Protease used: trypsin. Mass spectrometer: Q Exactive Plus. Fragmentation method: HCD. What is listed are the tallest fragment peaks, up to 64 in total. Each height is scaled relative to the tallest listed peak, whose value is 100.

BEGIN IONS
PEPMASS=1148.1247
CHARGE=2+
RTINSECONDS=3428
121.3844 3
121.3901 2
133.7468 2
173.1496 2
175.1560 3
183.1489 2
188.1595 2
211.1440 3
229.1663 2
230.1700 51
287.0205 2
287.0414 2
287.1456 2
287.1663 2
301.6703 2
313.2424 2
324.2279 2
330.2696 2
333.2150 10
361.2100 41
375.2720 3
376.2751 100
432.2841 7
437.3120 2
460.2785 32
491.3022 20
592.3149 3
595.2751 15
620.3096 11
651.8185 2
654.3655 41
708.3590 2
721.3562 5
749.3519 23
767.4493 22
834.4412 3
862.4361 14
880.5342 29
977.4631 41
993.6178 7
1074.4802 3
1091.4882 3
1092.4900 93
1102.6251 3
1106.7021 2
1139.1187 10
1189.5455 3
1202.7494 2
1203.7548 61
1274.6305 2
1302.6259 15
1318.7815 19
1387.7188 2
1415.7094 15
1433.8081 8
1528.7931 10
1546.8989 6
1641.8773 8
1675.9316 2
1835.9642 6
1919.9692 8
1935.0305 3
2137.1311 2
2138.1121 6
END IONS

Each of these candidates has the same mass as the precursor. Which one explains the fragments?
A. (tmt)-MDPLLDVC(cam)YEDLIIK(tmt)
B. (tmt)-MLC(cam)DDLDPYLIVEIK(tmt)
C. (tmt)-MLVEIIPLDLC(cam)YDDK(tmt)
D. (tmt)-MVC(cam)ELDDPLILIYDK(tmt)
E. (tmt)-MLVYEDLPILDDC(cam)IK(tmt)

D, which is (tmt)-MVC(cam)ELDDPLILIYDK(tmt). Per candidate, the matched b and y ions number 4 for A, 12 for B, 5 for C, 27 for D and 4 for E.

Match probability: 0.99
Fragment matches: 376.28 y(1) | 1092.49 b(7) | 1203.75 y(8) | 230.17 tag ion | 654.37 y(3) | 977.46 b(6) | 361.21 b(1) | 460.28 b(2) | 880.53 y(5) | 749.35 b(4) | 767.45 y(4) | 491.30 y(2) | 1318.78 y(9) | 1415.71 b(10) | 1302.63 b(9) | 862.44 b(5) | 620.31 b(3) | 1139.12 precursor-H2O++ | 1528.79 b(11) | 333.22 a(1) | 1919.97 b(14) | 1433.81 y(10) | 1641.88 b(12) | 432.28 a(2) | 993.62 y(6) | 1546.90 y(11) | 1835.96 y(13) | 721.36 a(4) | 592.31 a(3) | 1935.03 y(14) | 1189.55 b(8) | 211.14 internal PL | 834.44 a(5) | 1074.48 b(7)-H2O | 437.31 internal PLIL | 1675.93 y(12) | 1274.63 a(9) | 324.23 internal PLI | 1387.72 a(10) | 1106.70 y(7) | 183.15 internal PL-CO